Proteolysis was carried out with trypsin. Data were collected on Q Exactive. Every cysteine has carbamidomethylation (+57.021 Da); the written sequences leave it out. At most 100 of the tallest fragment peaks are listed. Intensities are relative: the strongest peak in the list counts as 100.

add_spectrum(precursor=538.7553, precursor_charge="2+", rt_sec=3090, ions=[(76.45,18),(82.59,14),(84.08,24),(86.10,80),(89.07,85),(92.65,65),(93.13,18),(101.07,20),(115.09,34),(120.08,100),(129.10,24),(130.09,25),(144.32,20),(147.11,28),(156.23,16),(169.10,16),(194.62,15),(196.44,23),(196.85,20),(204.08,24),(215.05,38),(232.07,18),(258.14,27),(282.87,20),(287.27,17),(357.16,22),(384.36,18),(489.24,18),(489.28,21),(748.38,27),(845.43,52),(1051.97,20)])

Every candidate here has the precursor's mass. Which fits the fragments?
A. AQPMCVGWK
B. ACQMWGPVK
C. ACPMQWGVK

Candidate C. How many b and y ions does each candidate match? 2 for A, 3 for B and 5 for C.

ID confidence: confident
Peak assignments:
  147.11 y1
  489.28 y4
  748.38 y6
  845.43 y7
  232.07 b2
  129.10 y1-H2O
  130.09 y1-NH3
  204.08 a2
  357.16 internal-PMQ
  84.08 imm. K-NH3
  101.07 imm. Q